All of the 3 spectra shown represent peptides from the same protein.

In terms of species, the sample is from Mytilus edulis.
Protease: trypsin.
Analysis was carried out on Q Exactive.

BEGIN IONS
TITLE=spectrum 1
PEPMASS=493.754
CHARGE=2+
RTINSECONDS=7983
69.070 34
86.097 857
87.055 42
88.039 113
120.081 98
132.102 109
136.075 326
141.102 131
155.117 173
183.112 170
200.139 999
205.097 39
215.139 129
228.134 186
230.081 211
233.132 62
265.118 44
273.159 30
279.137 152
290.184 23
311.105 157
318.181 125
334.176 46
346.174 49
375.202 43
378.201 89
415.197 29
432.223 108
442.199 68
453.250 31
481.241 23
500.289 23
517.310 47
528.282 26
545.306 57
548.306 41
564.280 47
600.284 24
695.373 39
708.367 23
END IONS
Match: NIFGIYM[Oxidation]I, probability 99%
Labelled peaks:
- imm(L/I), 86.10
- a1, 87.06
- imm(F), 120.08
- y1, 132.10
- imm(Y), 136.08
- a2, 200.14
- int(FG), 205.10
- y2-CH4SO, 215.14
- b2, 228.13
- y2, 279.14
- int(YM[Oxidation]), 311.11
- int(IFG), 318.18
- int(GIY), 334.18
- b3, 375.20
- y3-CH4SO, 378.20
- b4-NH3, 415.20
- b4, 432.22
- y3, 442.20
- int(FGIY), 481.24
- a5, 517.31
- b5-NH3, 528.28
- b5, 545.31
- y5-CH4SO, 548.31
- y6-CH4SO, 695.37
- b6, 708.37

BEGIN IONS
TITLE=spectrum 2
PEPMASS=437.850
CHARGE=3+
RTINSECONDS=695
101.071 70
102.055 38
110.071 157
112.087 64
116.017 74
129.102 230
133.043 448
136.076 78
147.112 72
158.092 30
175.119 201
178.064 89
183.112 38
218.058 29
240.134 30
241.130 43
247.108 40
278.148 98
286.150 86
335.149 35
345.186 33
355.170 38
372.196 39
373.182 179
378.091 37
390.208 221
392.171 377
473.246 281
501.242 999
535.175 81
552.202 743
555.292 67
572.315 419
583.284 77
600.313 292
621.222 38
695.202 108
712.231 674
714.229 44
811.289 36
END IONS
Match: RESQVC[Carbamidomethyl]C[Carbamidomethyl]GC[Carbamidomethyl]R, probability 99%
Labelled peaks:
- imm(Q), 101.07
- imm(E), 102.06
- imm(R-NH3), 112.09
- imm(C(cam)), 133.04
- y1-NH3, 158.09
- y1, 175.12
- int(C[Carbamidomethyl]G), 218.06
- b2, 286.15
- y2, 335.15
- a3, 345.19
- b3-H2O, 355.17
- b3, 373.18
- int(C[Carbamidomethyl]C[Carbamidomethyl]G), 378.09
- y3, 392.17
- a4, 473.25
- b4, 501.24
- y4-NH3, 535.18
- y4, 552.20
- a5, 572.32
- b5-NH3, 583.28
- b5, 600.31
- y5-NH3, 695.20
- y5, 712.23

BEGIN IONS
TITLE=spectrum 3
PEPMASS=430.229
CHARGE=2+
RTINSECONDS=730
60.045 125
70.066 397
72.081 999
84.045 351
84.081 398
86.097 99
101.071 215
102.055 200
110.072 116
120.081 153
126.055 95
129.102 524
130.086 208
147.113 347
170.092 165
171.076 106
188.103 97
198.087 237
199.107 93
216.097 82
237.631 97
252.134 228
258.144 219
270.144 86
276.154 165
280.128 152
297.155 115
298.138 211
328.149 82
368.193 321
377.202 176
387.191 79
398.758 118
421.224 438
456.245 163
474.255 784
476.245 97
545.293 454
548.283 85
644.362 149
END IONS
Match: QSVAPTEK, probability 99%
Labelled peaks:
- imm(S), 60.05
- imm(P), 70.07
- imm(V), 72.08
- imm(E-H2O), 84.05
- imm(K-NH3), 84.08
- a1, 101.07
- imm(E), 102.06
- y1-H2O, 129.10
- y1-NH3, 130.09
- y1, 147.11
- a2, 188.10
- b2-H2O, 198.09
- int(PT), 199.11
- b2, 216.10
- y4^2+, 237.63
- int(APT-H2O), 252.13
- y2-H2O, 258.14
- int(APT), 270.14
- y2, 276.15
- b3-H2O, 297.16
- b3-NH3, 298.14
- int(PTE), 328.15
- b4-H2O, 368.19
- y3, 377.20
- prec-H2O^2+, 421.22
- y4-H2O, 456.25
- y4, 474.26
- y5, 545.29
- y6, 644.36

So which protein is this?
THD domain-containing protein (MEDL_58070, A0A8S3UIX5).

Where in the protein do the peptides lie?
RESQVCCGCR (21-30), QSVAPTEK (143-150), NIFGIYMI (220-227).

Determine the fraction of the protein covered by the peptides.
Coverage = 26/227 residues = 11%.